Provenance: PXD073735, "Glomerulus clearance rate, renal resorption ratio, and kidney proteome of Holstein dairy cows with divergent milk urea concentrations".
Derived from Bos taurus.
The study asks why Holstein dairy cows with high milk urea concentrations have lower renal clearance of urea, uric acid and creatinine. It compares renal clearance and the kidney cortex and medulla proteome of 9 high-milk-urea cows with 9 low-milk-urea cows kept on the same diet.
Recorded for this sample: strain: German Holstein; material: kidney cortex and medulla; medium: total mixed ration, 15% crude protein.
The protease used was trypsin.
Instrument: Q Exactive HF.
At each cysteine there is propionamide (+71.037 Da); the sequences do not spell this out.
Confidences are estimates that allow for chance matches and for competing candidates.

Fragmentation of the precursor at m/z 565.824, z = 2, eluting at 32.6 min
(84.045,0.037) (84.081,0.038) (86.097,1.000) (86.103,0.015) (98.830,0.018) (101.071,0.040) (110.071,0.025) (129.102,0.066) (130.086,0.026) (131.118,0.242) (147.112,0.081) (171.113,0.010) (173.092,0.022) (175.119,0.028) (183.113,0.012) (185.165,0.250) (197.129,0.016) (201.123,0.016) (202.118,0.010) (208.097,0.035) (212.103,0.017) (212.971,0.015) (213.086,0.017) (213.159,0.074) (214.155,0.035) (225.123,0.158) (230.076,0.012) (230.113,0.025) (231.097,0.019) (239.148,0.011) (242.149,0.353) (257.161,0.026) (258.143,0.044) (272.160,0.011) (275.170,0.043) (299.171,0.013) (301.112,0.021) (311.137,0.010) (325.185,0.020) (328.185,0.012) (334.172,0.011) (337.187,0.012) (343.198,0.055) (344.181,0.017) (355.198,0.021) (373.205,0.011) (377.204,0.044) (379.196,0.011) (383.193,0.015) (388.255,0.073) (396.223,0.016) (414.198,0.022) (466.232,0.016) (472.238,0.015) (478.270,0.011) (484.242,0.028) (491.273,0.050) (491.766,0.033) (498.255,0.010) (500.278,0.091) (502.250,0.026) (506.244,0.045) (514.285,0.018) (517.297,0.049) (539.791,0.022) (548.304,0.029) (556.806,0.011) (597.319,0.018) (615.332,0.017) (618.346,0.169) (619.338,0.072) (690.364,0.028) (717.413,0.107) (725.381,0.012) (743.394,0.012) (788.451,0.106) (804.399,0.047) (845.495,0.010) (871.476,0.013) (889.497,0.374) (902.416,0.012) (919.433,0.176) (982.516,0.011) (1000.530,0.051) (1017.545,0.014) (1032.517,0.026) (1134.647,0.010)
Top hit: IQTAVTELQK
Posterior probability: 99%
Other contenders: none
Modifications: none
Chemical formula: C49H87N13O17
Theoretical neutral mass: 1129.6343 Da
Intensity explained: 65%
Cleavages seen: 9 of 9
Protein's organism: Bos taurus
Interpreted peaks: 86.097 = immonium L/I, 889.497 = y8, 242.149 = b2, 618.346 = y5, 225.123 = b2-17, 717.413 = y6, 788.451 = y7, 147.112 = y1, 388.255 = y3, 129.102 = y1-18, 343.198 = b3, 1000.530 = y9-17, 517.297 = y4, 258.143 = y2-17, 275.170 = y2, 101.071 = immonium Q, 84.081 = immonium K-17, 84.045 = immonium E-18, 214.155 = a2, 130.086 = y1-17, 257.161 = y2-18, 230.113 = internal-QT, 173.092 = internal-TA, 325.185 = b3-18, 231.097 = internal-TE, 597.319 = b6-17, 213.086 = internal-TE-18, 344.181 = internal-TEL, 212.103 = internal-QT-18, 396.223 = b4-18, 201.123 = internal-VT, 472.238 = internal-TELQ, 1017.545 = y9, 183.113 = internal-VT-18, 743.394 = b7, 725.381 = b7-18, 272.160 = internal-TAV, 373.205 = internal-TAVT, 202.118 = internal-QT-28, 171.113 = internal-AV
Likely also present: VLDNAIETEK, charge 2, m/z 566.30; its peaks: 213.159 = b2, 328.185 = b3, 377.204 = y3, 506.244 = y4, 690.364 = y6, 919.433 = y8, 1032.517 = y9